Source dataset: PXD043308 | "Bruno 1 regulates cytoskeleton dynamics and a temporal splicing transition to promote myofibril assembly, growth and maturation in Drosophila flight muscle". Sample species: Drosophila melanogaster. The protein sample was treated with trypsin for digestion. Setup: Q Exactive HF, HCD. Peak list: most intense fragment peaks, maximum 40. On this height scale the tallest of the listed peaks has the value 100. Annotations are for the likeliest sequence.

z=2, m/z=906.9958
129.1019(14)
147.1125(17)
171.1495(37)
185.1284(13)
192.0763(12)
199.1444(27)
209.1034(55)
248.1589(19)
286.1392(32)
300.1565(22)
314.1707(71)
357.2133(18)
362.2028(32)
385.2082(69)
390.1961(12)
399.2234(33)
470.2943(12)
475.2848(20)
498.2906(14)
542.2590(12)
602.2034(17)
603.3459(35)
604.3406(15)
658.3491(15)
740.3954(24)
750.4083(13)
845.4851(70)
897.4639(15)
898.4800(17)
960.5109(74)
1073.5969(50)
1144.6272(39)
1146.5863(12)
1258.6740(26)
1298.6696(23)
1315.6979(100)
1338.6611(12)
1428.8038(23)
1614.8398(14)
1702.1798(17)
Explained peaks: 1315.6979 [y13], 960.5109 [y9], 314.1707 [b3], 845.4851 [y8], 385.2082 [b4], 1073.5969 [y10], 1144.6272 [y11], 171.1495 [a2], 603.3459 [y6], 399.2234 [VDAL internal], 362.2028 [y3], 286.1392 [VDA internal], 199.1444 [b2], 1258.6740 [y12], 740.3954 [b8], 1298.6696 [y13-NH3], 300.1565 [DAL internal], 475.2848 [y4], 248.1589 [y2], 357.2133 [a4], 147.1125 [y1], 898.4800 [p-NH3++], 658.3491 [y13++], 498.2906 [b5], 129.1019 [y1-H2O], 1614.8398 [y16], 750.4083 [y15++], 185.1284 [AL internal], 470.2943 [a5]
Suggested sequence: VVDALGNAIDGK[+57.0215]GAINTK
Confidence: 75%
Also possible: other (confidence 25%)
Precursor neutral mass: 1811.977 Da